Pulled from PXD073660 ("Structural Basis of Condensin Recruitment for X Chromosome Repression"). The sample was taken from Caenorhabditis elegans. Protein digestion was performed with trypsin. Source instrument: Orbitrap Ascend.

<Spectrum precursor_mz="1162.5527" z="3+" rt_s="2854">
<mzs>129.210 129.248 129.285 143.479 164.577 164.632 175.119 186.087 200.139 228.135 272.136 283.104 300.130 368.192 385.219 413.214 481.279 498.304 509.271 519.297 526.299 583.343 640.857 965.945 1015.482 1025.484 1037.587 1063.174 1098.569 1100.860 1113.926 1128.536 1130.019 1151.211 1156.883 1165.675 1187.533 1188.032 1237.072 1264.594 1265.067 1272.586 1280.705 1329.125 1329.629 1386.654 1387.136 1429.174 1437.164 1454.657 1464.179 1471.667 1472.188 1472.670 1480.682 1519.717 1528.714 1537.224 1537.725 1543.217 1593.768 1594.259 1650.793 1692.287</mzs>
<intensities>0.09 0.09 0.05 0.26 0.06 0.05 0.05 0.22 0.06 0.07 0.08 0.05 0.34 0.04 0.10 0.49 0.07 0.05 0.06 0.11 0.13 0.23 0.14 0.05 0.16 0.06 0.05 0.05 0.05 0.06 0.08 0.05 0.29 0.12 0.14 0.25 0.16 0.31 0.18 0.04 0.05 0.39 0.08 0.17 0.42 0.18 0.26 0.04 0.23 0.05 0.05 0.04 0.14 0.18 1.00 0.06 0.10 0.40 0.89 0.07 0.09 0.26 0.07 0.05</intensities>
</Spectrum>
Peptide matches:
1. NANLISTDIAVDNDVNM(+31.99)EEDDKPGPSRPATVR - 85%
2. another sequence or form - 15%
Modified residues: dioxidation on M17 | Chemical formula: C142H233N43O57S | Monoisotopic mass: 3484.6376 Da | Intensity explained: 80% | Bond coverage: 17 of 31 | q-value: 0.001 | Species: Caenorhabditis elegans | Observed mass: 3484.636 Da
Identified fragments: y1 (175.12); b2 (186.09); internal-NL-CO (200.14); internal-NL (228.14); a3 (272.14); b3-NH3 (283.10); b3 (300.13); y7-NH3++ (385.22); b4 (413.21); a5 (498.30); b5-NH3 (509.27); y10++ (519.30); b5 (526.30); y11++ (583.34); y12++ (640.86); y17++ (965.95); y18++ (1015.48); y10 (1037.59); y30+++ (1100.86); y20++ (1130.02); precursor-NH3+++ (1156.88); y11 (1165.68); y21++ (1187.53); y21++ isotope (1188.03); y22++ (1237.07); y23++ (1272.59); y12 (1280.71); y24++ (1329.13); y24++ isotope (1329.63); y25++ (1386.65); y26++ (1437.16); y27-H2O++ (1471.67); y27++ (1480.68); y28-NH3++ (1528.71); y28++ (1537.22); y28++ isotope (1537.73); y29++ (1593.77); y29++ isotope (1594.26); y30++ (1650.79)